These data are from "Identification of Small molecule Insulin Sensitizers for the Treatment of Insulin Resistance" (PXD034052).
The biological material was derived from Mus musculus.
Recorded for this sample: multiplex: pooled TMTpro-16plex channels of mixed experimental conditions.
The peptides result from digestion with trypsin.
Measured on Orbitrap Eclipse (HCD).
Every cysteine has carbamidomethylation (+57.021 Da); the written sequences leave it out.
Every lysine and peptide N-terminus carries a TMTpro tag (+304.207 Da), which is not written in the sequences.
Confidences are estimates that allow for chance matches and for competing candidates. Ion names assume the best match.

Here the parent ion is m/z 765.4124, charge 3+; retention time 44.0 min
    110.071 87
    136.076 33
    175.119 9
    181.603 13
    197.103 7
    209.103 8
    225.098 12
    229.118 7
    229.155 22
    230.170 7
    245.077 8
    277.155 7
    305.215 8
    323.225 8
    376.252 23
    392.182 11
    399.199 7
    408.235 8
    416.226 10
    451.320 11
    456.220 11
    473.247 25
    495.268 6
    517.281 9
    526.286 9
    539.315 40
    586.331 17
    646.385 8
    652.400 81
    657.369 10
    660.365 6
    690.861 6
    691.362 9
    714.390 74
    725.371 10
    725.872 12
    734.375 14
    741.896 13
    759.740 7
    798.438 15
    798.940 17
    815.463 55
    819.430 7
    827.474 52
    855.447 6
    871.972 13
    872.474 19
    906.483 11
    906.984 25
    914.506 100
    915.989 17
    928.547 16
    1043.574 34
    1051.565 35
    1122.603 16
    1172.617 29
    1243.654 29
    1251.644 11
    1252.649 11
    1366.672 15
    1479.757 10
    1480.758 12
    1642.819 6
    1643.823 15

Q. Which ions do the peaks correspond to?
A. y1 +R at 175.119 | y4 +PSG at 416.226 | y5 +G at 473.247 | y6 +L at 586.331 | y7 +A at 657.369 | y8 +G at 714.390 | y9 +I at 827.474 | y10 +S at 914.506 | y11 +H at 1051.565 | y11^2+ at 526.286 | y12 +A at 1122.603 | y13 +E at 1251.644 | y14 +D at 1366.672 | y15 +L at 1479.757 | y16 +Y at 1642.819 | b1 +A at 376.252 | b2 +Y at 539.315 | b3 +L at 652.400 | b4 +Y at 815.463 | b5 +L at 928.547 | b6 +D at 1043.574 | b7 +E at 1172.617 | b8 +A at 1243.654 | b9^2+ +H at 690.861 | b10^2+ +S at 734.375 | b12^2+ +IG at 819.430 | y4-NH3 at 399.199 | y5-NH3 at 456.220 | y11-H2O^2+ at 517.281 | b10-H2O^2+ at 725.371 | p-NH3^3+ at 759.740 | internal-HS-CO at 197.103 | internal-AH at 209.103 | internal-HS at 225.098 | internal-LD at 229.118 | internal-DE at 245.077 | internal-YL at 277.155 | internal-YLD at 392.182 | imm. H at 110.071 | imm. Y at 136.076 | intact tag at 305.215 | b9^2+ isotope at 691.362 | b10-H2O^2+ isotope at 725.872 | y13 isotope at 1252.649 | y15 isotope at 1480.758

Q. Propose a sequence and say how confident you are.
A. AYLYLDEAHSIGALGPSGR
Reliability: confident